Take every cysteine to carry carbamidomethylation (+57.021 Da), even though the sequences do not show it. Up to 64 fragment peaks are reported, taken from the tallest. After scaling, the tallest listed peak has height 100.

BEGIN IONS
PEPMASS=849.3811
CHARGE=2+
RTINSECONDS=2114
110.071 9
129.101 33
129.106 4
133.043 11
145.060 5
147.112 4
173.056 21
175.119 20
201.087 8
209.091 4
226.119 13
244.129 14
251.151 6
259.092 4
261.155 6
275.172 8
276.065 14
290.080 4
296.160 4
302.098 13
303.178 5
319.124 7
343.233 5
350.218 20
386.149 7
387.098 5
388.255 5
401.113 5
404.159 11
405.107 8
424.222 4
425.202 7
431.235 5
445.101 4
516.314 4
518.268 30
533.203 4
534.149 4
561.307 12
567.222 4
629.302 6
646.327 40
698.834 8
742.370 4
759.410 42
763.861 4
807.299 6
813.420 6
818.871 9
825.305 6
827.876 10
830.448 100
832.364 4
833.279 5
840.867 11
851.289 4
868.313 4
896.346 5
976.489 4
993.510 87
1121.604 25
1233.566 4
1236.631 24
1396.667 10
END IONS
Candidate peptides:
- [Carbamyl]-EECDKYALQSQQR (confident, 99%)
Modifications: carbamylation on the N-terminus; Molecular formula: C68H108N22O27S; Calculated monoisotopic mass: 1696.7475 Da; Precursor error: +0.1 ppm; From protein: 3-ketoacyl-CoA thiolase, mitochondrial (ACAA2, P42765)
Annotated peaks: {"133.043": "Imm-C(cam)", "145.060": "a1", "173.056": "b1", "175.119": "y1", "244.129": "internal-DK", "276.065": "internal-CD", "290.080": "internal-EC", "302.098": "b2", "303.178": "y2", "387.098": "internal-ECD-H2O", "404.159": "internal-CDK", "405.107": "internal-ECD", "431.235": "y3", "518.268": "y4", "533.203": "internal-ECDK", "561.307": "y9++", "567.222": "internal-CDKY", "629.302": "y5-NH3", "646.327": "y5", "698.834": "y11++", "759.410": "y6", "813.420": "y7-NH3", "830.448": "y7", "840.867": "p-NH3++", "851.289": "b6-NH3", "868.313": "b6", "976.489": "y8-NH3", "993.510": "y8", "1121.604": "y9", "1236.631": "y10", "1396.667": "y11"}

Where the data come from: The origin of the sample is Homo sapiens. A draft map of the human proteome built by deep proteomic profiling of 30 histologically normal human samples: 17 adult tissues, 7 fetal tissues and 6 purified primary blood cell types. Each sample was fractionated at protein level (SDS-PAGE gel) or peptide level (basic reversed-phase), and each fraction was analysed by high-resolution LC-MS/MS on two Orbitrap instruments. The sample: clinical group: histologically normal; time: adult; material: testis; extract: basic reversed-phase peptide fractionation; method: basic reversed-phase fractionation, LTQ Orbitrap Elite; fraction: 14. The peptides come from proteins digested with trypsin. Ion dissociation was performed by HCD.